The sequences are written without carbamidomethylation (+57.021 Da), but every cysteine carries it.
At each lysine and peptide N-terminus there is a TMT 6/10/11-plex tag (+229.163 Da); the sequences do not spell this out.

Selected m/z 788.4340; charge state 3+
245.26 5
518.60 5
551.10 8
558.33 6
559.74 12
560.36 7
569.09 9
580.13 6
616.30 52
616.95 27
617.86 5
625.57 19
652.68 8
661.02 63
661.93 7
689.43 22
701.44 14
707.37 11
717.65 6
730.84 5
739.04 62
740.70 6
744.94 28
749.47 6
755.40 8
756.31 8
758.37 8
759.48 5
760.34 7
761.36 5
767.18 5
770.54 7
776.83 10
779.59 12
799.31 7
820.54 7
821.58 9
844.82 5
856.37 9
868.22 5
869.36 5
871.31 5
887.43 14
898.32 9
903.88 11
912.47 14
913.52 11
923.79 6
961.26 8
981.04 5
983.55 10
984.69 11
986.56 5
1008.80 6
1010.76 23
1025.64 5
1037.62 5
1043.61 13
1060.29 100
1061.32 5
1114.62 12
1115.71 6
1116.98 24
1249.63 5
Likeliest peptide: SNYLLNTTIAGVEEADVVLL
Confidence: highly likely
Runners-up: none
Modified residues: only the fixed ones | Calculated mass: 2362.2834 Da | Explained intensity: 53% | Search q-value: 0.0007 | Termini: one end was not made by the enzyme | Residues whose order the peaks leave open: S1-L4, N6-T8
Peak annotations: y2 = 245.26, y5 = 558.33, y7 = 758.37, y8 = 887.43, y9 = 986.56, y10 = 1043.61, y11 = 1114.62, b4 = 707.37, b5 = 820.54, b8^2 = 569.09, b9 = 1249.63, b9^2 = 625.57, b10^2 = 661.02, b12^2 = 739.04, b14^2 = 868.22, b15^2 = 903.88, b16^2 = 961.26, b17^2 = 1010.76, b18^2 = 1060.29, b19^2 = 1116.98, b11^2 or b4-18 = 689.43, y11 M+1 = 1115.71

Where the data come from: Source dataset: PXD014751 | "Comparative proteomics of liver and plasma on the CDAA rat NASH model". The sample material stems from Rattus norvegicus. Sample conditions: strain: Han Wistar (RjHan:WI); time: 12 weeks on diet; diet: CDAA and CSAA animals mixed in one TMT plex. Protease: trypsin. MS2 spectra: CID, acquired on Orbitrap Fusion Lumos. Expect fragment mass errors of up to 0.5 m/z.